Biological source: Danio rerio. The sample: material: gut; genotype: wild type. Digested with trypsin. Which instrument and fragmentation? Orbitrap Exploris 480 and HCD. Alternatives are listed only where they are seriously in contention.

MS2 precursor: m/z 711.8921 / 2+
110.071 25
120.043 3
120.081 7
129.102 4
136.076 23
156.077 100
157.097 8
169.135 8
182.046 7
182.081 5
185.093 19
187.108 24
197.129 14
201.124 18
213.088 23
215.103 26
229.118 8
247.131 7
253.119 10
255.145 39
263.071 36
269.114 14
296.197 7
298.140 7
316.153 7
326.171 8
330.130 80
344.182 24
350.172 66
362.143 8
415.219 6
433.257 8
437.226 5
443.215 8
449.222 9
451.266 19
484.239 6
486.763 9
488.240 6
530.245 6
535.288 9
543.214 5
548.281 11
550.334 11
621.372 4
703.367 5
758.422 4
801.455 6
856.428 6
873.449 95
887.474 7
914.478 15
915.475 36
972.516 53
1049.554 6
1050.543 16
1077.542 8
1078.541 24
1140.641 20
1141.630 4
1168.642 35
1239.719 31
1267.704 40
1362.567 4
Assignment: RYEVPIDVPVVH
Estimated confidence: 99%
Modifications: none
Molecular formula: C66H103N17O18
Explained intensity: 54%
Backbone bonds with an ion: 7 of 11
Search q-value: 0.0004
Protein's organism: Danio rerio
Interpreted peaks:
110.071 25 imm H
120.043 3 n/a
120.081 7 n/a
129.102 4 n/a
136.076 23 imm Y
156.077 100 y1
157.097 8 n/a
169.135 8 int(VP-28)
182.046 7 n/a
182.081 5 n/a
185.093 19 n/a
187.108 24 int(DV-28)
197.129 14 int(VP)
201.124 18 int(EV-28)
213.088 23 n/a
215.103 26 int(DV)
229.118 8 int(EV)
247.131 7 n/a
253.119 10 n/a
255.145 39 y2
263.071 36 n/a
269.114 14 n/a
296.197 7 int(VPV)
298.140 7 n/a
316.153 7 n/a
326.171 8 int(EVP)
330.130 80 n/a
344.182 24 n/a
350.172 66 n/a
362.143 8 n/a
415.219 6 n/a
433.257 8 y4-18
437.226 5 b7(2+)
443.215 8 n/a
449.222 9 n/a
451.266 19 y4
484.239 6 n/a
486.763 9 b8(2+)
488.240 6 n/a
530.245 6 n/a
535.288 9 b9(2+)
543.214 5 n/a
548.281 11 b4
550.334 11 y5
621.372 4 n/a
703.367 5 n/a
758.422 4 b6
801.455 6 n/a
856.428 6 b7-17
873.449 95 b7
887.474 7 n/a
914.478 15 n/a
915.475 36 n/a
972.516 53 b8
1049.554 6 n/a
1050.543 16 n/a
1077.542 8 n/a
1078.541 24 n/a
1140.641 20 a10
1141.630 4 n/a
1168.642 35 b10
1239.719 31 n/a
1267.704 40 b11
1362.567 4 n/a